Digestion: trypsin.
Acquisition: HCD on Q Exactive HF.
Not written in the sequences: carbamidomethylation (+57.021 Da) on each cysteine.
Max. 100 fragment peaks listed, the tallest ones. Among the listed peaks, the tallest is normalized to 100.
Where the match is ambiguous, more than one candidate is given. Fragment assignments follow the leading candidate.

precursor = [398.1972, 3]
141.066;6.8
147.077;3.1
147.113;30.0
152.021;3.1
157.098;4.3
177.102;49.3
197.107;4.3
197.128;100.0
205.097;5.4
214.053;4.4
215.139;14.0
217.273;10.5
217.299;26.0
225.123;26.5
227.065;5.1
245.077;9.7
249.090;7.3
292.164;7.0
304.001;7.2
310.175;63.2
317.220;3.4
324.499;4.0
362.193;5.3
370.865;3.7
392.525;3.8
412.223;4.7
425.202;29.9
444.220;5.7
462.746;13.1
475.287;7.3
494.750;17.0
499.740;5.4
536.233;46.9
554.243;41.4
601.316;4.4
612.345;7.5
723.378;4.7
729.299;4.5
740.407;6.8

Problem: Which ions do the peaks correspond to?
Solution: 147.113: y1 +K; 317.220: y3 +GI; 475.287: y5 +AS; 612.345: y6 +H; 740.407: y7 +Q; 444.220: y8++ +M[Oxidation]; 494.750: y9++ +T; 205.097: b2 +GF; 723.378: y7-NH3; 362.193: y7-NH3++; 412.223: y8-CH4SO++; 462.746: y9-CH4SO++; 177.102: a2; 392.525: parent-NH3+++

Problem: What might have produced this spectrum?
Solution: GFTM[Oxidation]QHASGIK
Estimated confidence: very high
Not ruled out: nothing close